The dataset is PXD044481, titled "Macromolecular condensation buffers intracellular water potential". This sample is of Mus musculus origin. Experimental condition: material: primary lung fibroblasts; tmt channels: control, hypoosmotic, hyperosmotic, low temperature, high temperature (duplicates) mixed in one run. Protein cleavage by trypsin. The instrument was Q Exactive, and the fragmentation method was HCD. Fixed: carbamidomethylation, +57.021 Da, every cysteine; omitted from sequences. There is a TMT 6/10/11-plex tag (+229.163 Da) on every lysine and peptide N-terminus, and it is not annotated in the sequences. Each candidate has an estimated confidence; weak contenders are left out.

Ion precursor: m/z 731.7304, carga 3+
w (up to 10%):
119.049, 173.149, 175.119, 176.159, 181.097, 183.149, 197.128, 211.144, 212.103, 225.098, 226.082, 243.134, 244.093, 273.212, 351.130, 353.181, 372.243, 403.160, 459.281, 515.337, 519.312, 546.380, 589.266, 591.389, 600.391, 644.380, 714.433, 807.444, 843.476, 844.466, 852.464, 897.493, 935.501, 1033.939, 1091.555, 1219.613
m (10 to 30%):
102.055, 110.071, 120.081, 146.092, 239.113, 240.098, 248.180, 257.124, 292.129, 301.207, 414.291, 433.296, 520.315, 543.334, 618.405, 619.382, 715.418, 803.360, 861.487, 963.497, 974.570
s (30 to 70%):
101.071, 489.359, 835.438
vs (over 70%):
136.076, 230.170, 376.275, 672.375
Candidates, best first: {"ALEEYQQQLENELK": 0.99}
Molecular formula: C91[13C]8H159N21[15N]2O32
Bonds covered: 12 of 13
From protein: Utrophin (Utrn, E9Q6R7)
Residues: 892-905
Stretches of unproven order: E10-N11
Fragment matches:
136.076: imm. Y
672.375: b(4)
376.275: y(1)
230.170: intact tag
489.359: y(2)
835.438: b(5)
101.071: imm. Q
963.497: b(6)
543.334: b(3)
861.487: y(5)
257.124: int(QQ)
301.207: b(1)
414.291: b(2)
102.055: imm. E
715.418: y(4)-NH3
618.405: y(3)
292.129: int(YQ)
974.570: y(6)
644.380: a(4)
807.444: a(5)
1091.555: b(7)
714.433: y(4)-H2O
244.093: int(EN)
935.501: a(6)
844.466: y(5)-NH3
226.082: int(EN-H2O)
243.134: int(LE)
600.391: y(3)-H2O
843.476: y(5)-H2O
1219.613: b(8)
273.212: a(1)
515.337: a(3)